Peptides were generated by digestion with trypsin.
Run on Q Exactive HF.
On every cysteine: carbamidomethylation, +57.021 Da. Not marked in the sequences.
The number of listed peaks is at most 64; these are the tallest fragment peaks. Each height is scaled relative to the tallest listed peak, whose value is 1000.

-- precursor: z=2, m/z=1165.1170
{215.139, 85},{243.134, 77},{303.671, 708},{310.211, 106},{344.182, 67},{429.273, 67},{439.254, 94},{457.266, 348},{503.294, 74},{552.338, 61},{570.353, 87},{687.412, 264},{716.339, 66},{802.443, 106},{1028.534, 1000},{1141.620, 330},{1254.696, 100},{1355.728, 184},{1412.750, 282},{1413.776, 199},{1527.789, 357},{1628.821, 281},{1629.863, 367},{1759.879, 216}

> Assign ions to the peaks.
215.139,b2
243.134,int. IE
310.211,b3-H2O
344.182,int. TIE
439.254,b4-H2O
457.266,b4
503.294,y5
552.338,b5-H2O
570.353,b5
687.412,y7
802.443,b7
1028.534,y10
1141.620,y11
1254.696,y12
1355.728,y13
1412.750,y14
1527.789,b14
1628.821,y16
1759.879,y17

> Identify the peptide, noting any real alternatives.
LTIEIMTN(+0.98)GTIIPEDALGLSAR
Probability correct: 95%

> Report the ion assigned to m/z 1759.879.
The ion y17 gives the peak at m/z 1759.879; it corresponds to the last 17 residues (MTNGTIIPEDALGLSAR), charge 1+.

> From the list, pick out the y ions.
y5, y7, y10, y11, y12, y13, y14, y16 and y17.

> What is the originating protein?
DNA-directed RNA polymerase subunit alpha (rpoA, Q8DS36), residues 192 to 213.

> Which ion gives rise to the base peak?
m/z 1028.534: y10, the last 10 residues (PEDALGLSAR), charge 1+.